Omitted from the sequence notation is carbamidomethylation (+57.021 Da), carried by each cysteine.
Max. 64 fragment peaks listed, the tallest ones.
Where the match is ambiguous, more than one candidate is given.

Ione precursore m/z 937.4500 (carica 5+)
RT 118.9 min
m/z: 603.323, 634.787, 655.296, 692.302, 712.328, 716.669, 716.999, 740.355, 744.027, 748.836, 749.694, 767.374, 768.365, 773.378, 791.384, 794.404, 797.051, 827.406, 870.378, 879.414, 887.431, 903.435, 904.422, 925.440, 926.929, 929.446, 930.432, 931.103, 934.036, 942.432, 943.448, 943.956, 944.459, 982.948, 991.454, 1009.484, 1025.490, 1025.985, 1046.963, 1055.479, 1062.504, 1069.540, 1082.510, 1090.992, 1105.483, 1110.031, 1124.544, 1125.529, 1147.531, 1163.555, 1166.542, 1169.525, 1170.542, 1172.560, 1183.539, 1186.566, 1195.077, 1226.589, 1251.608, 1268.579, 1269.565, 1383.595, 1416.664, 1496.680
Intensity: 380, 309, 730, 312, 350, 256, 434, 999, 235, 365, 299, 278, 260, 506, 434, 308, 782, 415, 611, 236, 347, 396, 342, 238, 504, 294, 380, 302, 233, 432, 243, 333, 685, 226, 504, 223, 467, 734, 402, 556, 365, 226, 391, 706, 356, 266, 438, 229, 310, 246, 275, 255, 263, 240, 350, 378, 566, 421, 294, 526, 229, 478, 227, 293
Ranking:
1. [+43.0058]-KHEAFESDLAAHQDRVEQIAAIAQELNELDYYDSHNVNTR, fairly confident
Modifications: carbamylation on the N-terminus
Elemental formula: C200H304N60O71
Mass error: +2.4 ppm
Organism: Homo sapiens
Order not fixed by the main ion series: K1-Q18, N27-E28, S34-H35, N36-R40
Fragment assignments: 1090.992 -> y18^2+ | 944.459 -> b25^3+ | 870.378 -> y14^2+ | 1055.479 -> y17^2+ | 1268.579 -> y10 | 991.454 -> y16^2+ | 926.929 -> y15^2+ | 1383.595 -> y11 | 1124.544 -> b19^2+ | 942.432 -> y8 | 827.406 -> y7 | 1046.963 -> y17-NH3^2+ | 1082.510 -> b9-H2O | 603.323 -> y5 | 930.432 -> b16-H2O^2+ | 1186.566 -> b21-H2O^2+ | 748.836 -> y12^2+ | 1105.483 -> y9 | 712.328 -> b18^3+ | 692.302 -> y11^2+ | 1147.531 -> y19^2+ | 634.787 -> y10^2+ | 1496.680 -> y12 | 934.036 -> prec-NH3^5+ | 982.948 -> y16-NH3^2+

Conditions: This sample is of Homo sapiens origin. The sample: material: monocyte culture supernatant (secretome); method: SDS-PAGE in-gel digest, nanoLC-MS/MS Q Exactive HCD, label-free. Protease used: trypsin. Fragment ions were generated by HCD.